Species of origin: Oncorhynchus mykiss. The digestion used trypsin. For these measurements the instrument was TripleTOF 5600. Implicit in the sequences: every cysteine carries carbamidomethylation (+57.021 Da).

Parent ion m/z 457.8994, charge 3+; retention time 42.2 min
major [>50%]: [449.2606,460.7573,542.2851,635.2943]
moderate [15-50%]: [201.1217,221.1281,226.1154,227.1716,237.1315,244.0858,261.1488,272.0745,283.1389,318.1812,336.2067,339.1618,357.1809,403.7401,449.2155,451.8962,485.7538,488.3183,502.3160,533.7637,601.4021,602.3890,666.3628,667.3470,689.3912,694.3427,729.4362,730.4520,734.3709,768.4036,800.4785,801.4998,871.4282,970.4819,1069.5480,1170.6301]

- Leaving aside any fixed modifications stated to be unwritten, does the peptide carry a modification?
  No, none to report.

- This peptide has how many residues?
  12 amino acid residues.

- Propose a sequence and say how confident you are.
  SNTVVHVWMGNK
Estimated confidence: 0.99

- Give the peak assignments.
  y3 318.1812, y4 449.2155, y5 635.2943, y6 734.3709, y7 871.4282, y8 970.4819, y8(2+) 485.7538, y9 1069.5480, y10 1170.6301, precursor-18(3+) 451.8962, internal VVH 336.2067

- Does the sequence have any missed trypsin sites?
  There are none.

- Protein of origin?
  Beta-hexosaminidase (GSONMT00072811001, A0A060VX36), residues 403 to 414 (not unique: other genes encoding it, 1).

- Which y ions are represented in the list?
  y3, y4, y5, y6, y7, y8, y9 and y10.

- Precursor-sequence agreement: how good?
  A theoretical m/z of 457.8994 puts the error at -0.1 ppm.